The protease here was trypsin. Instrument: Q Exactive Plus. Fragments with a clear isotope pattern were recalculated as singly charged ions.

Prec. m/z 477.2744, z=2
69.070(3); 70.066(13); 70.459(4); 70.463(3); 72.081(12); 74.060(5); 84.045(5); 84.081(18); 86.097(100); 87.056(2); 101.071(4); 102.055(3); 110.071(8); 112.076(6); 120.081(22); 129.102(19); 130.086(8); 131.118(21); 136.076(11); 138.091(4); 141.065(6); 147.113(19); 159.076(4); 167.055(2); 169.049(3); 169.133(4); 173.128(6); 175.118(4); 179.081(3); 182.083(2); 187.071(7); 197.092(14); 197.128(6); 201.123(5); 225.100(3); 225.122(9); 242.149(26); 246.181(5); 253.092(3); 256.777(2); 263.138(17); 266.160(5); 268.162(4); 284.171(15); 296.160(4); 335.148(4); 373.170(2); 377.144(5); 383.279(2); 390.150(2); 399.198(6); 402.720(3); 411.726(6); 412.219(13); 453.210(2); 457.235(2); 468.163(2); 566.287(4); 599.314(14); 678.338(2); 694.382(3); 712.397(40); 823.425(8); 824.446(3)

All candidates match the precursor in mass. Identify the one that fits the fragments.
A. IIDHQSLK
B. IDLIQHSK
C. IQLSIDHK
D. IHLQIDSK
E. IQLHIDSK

Choice C, IQLSIDHK.

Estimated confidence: very strong, 99%
Labelled peaks: imm(L/I) at 86.097, y6+ at 712.397, b2+ at 242.149, y1-H2O+ at 129.102, y1+ at 147.113, imm(K-NH3) at 84.081, y2+ at 284.171, y5+ at 599.314, y7-NH3++ at 412.219, b2-NH3+ at 225.122, imm(H) at 110.071, y7-NH3+ at 823.425, y1-NH3+ at 130.086, y7-H2O++ at 411.726, y3+ at 399.198, int(LS-CO) at 173.128, int(LS) at 201.123, y2-H2O+ at 266.160, imm(Q-NH3) at 84.045, imm(Q) at 101.071, int(DH) at 253.092, y6-H2O+ at 694.382, int(SIDH) at 453.210